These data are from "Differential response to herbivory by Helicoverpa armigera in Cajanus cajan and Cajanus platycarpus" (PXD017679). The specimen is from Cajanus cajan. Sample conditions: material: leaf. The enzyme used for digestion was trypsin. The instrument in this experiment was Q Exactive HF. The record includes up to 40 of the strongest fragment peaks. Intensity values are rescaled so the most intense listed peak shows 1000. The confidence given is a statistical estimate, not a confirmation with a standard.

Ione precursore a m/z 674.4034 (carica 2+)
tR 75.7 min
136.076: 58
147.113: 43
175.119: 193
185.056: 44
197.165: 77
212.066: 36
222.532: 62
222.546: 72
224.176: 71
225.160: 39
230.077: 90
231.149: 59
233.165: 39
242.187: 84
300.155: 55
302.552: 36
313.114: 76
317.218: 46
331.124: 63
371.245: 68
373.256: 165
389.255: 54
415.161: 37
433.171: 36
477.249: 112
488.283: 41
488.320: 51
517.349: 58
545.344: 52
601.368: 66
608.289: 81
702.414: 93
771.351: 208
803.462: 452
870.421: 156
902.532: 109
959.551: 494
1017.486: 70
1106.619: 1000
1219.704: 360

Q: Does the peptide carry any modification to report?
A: No, nothing to report.

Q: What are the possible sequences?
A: KLFGVTTLDVVR
How sure: 99%
Also possible: -

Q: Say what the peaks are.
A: 175.12 -> y(1), 224.18 -> b(2)-H2O, 225.16 -> b(2)-NH3, 242.19 -> b(2), 371.25 -> b(3)-H2O, 373.26 -> y(3), 389.26 -> b(3), 488.28 -> y(4), 517.35 -> a(5), 545.34 -> b(5), 601.37 -> y(5), 702.41 -> y(6), 803.46 -> y(7), 902.53 -> y(8), 959.55 -> y(9), 1106.62 -> y(10), 1219.70 -> y(11)
Probable second peptide in the scan: DNTFVYMC(cam)GLK [z=2] - 147.11 -> y(1), 230.08 -> b(2), 317.22 -> y(3), 331.12 -> b(3), 477.25 -> y(4), 608.29 -> y(5), 771.35 -> y(6), 870.42 -> y(7), 1017.49 -> y(8)